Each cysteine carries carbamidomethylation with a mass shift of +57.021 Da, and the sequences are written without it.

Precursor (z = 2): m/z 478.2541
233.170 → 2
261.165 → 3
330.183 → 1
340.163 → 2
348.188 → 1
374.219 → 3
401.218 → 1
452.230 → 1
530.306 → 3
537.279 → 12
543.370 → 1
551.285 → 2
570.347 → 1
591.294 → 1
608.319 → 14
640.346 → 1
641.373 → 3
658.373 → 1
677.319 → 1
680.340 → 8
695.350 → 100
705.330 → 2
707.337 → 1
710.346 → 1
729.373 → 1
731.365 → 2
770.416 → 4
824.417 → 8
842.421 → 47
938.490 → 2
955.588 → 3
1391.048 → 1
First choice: IFSAYAQR - 0.99
Elemental formula: C44H66N12O12 | Calculated monoisotopic mass: 954.4923 Da | Precursor mass error: +1.4 ppm | Share of listed intensity explained: 82% | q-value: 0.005 | Measured neutral mass: 954.494 Da | Residues whose order the peaks leave open: A6-R8
Marked peaks: y6 = 695.350 | y7 = 842.421 | y5 = 608.319 | y4 = 537.279 | y7-H2O = 824.417 | b2 = 261.165 | y3 = 374.219 | a2 = 233.170 | b3 = 348.188 | b3-H2O = 330.183 | b4-H2O = 401.218 | y5-NH3 = 591.294

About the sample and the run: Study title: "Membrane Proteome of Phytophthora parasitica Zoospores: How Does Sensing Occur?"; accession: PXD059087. The sample was sourced from Phytophthora nicotianae. The peptides come from proteins digested with trypsin. Instrument used: timsTOF Pro.